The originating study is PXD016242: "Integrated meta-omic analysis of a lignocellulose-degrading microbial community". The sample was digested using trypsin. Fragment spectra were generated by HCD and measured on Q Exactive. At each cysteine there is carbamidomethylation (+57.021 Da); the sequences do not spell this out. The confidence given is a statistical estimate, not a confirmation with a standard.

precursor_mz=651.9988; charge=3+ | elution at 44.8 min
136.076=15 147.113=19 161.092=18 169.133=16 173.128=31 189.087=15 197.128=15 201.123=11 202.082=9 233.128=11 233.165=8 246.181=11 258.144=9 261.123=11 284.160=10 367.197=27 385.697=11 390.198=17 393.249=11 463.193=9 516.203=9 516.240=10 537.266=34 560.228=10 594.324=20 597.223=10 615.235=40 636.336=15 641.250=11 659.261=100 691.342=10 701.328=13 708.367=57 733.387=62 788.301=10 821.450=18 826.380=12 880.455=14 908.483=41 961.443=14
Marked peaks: [(147.113, "y1+ +K"), (390.198, "y3+ +NE"), (537.266, "y4+ +F"), (636.336, "y5+ +V"), (733.387, "y6+ +P"), (367.197, "y6++"), (880.455, "y7+ +F"), (701.328, "b5+"), (961.443, "b7+ +PY"), (258.144, "y2-H2O+"), (261.123, "b4-NH3++"), (136.076, "Imm-Y")]
ID: FFKDYPYLFPVFNEK, probability 0.99
Modified residues: none | Theoretical neutral mass: 1952.9713 Da | Matched intensity: 31% | Bonds covered: 8 of 14 | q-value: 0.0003 | Protein's organism: Acetivibrio thermocellus